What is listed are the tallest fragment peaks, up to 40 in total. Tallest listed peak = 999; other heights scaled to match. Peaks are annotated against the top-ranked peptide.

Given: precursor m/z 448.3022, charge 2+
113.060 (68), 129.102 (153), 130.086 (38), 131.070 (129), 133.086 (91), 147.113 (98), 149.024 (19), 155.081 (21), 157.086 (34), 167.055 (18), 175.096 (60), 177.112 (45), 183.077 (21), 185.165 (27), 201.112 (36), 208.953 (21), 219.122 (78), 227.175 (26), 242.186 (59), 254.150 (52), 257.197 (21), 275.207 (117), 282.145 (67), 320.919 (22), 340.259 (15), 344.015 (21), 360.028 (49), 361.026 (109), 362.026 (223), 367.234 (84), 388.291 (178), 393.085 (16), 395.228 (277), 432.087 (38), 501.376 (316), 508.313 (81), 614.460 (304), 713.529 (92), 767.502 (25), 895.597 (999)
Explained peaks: 147.113 y1 +K | 275.207 y2 +K | 388.291 y3 +L | 501.376 y4 +L | 614.460 y5 +L | 282.145 b3 +[-17.0265]-QIG | 395.228 b4 +L | 508.313 b5 +L | 129.102 y1-H2O | 130.086 y1-NH3 | 257.197 y2-H2O | 254.150 a3 | 367.234 a4 | 895.597 precursor | 340.259 LLL internal
Suggested sequence: [-17.0265]-QIGLLLKK
Posterior probability: 99%
Next best: nothing close
Modified residues: cyclisation to pyroglutamate on the N-terminus; Molecular formula: C43H78N10O10; Monoisotopic mass: 894.5902 Da; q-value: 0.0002; Source protein: Protocadherin alpha-6 (PCDHA6, Q9UN73); Protein positions: 191-198; Taxon: Homo sapiens; Precursor neutral mass: 894.590 Da; Stretches of unproven order: Q1-G3

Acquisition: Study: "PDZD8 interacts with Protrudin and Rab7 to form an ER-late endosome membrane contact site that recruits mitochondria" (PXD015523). The analysed material came from Homo sapiens. The study identifies interaction partners of the ER protein PDZD8 and of Protrudin (ZFYVE27) to characterise an ER–late endosome membrane contact site. Endogenous proteins were immunoprecipitated from crosslinked HCT116 cells with anti-PDZD8 or anti-Protrudin antibodies, or without antibody as control, in three biological replicates each, and analysed by label-free mass spectrometry. Proteins were proteolysed with trypsin. Instrument for these spectra: Q Exactive Plus. Multiply charged fragments may be listed at their singly charged m/z, since the data were charge-deconvoluted.